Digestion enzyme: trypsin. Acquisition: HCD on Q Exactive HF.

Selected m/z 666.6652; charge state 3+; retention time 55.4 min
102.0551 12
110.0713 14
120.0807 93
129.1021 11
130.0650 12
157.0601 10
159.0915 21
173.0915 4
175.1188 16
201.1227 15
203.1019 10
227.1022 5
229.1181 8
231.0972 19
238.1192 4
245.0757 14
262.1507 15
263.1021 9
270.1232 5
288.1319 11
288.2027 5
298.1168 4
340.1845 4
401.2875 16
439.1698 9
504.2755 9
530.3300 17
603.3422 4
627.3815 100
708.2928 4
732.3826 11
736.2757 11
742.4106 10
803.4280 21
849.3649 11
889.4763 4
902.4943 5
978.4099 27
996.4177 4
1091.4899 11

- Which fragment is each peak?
  175.1188  y1
288.2027  y2
401.2875  y3
530.3300  y4
627.3815  y5
742.4106  y6
889.4763  y7
996.4177  b7
298.1168  b2-H2O
849.3649  b6-H2O
978.4099  b7-H2O
1091.4899  b8-H2O
102.0551  a1
288.1319  a2
227.1022  int. PE
263.1021  int. FD
340.1845  int. PEL
439.1698  int. WDH
110.0713  Imm-H
120.0807  Imm-F
159.0915  Imm-W

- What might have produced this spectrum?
  EWWDHLELFDPELIR
Reliability: 99%
Not ruled out: none found

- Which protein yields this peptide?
  Glycosyltransferase 2-like domain-containing protein (PCOR1329_LOCUS56444, A0ABN9VBD1, Prorocentrum cordatum), residues 905 to 919.

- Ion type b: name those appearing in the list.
  b7.

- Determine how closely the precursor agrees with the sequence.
  Theoretical m/z = 666.6634, thus error = +2.7 ppm.

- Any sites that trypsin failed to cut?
  No, none.